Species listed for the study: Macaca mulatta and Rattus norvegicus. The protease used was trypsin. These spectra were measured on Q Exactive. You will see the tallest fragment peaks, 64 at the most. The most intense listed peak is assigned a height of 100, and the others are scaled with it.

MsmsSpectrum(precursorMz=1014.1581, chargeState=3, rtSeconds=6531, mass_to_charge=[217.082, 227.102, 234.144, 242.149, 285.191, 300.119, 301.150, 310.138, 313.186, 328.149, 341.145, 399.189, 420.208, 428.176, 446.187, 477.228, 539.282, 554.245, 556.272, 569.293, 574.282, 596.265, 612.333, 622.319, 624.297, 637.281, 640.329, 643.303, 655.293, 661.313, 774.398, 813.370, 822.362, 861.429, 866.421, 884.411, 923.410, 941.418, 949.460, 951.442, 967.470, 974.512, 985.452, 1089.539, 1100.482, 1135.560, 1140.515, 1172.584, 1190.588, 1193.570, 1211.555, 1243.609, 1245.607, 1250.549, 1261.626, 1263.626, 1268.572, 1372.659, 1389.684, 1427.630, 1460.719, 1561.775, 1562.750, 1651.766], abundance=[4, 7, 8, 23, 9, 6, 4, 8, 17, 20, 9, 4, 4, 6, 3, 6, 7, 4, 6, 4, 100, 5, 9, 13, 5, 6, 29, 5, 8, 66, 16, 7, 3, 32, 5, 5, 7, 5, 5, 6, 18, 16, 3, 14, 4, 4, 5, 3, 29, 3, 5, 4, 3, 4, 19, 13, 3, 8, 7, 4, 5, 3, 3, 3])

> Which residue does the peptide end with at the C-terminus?
K (lysine).

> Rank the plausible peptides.
AGLAPETPETPAGASETAQATDLSLSPGGESK - 0.99

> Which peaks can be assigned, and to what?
{"y(2)": 234.14, "y(4)": 420.21, "y(5)": 477.23, "y(6)": 574.28, "y(7)": 661.31, "y(8)": 774.40, "y(9)": 861.43, "y(10)": 974.51, "y(11)": 1089.54, "y(12)": 1190.59, "y(13)": 1261.63, "y(14)": 1389.68, "y(15)": 1460.72, "y(16)": 1561.78, "b(3)": 242.15, "b(4)": 313.19, "b(6)": 539.28, "b(7)": 640.33, "b(9)": 866.42, "b(10)": 967.47, "b(12)": 1135.56, "b(14)": 1263.63, "b(18)": 1651.77, "y(6)-H2O": 556.27, "y(7)-H2O": 643.30, "y(12)-H2O": 1172.58, "y(13)-H2O": 1243.61, "y(14)-NH3": 1372.66, "b(7)-H2O": 622.32, "b(10)-H2O": 949.46, "b(14)-H2O": 1245.61, "a(4)": 285.19, "a(7)": 612.33, "internal-SE": 217.08, "internal-PE": 227.10, "internal-TAQ": 301.15, "internal-PET-H2O": 310.14, "internal-PET": 328.15, "internal-PGGE": 341.15, "internal-APET": 399.19, "internal-PGGES": 428.18, "internal-PETPE": 554.25, "internal-PETPET": 655.29}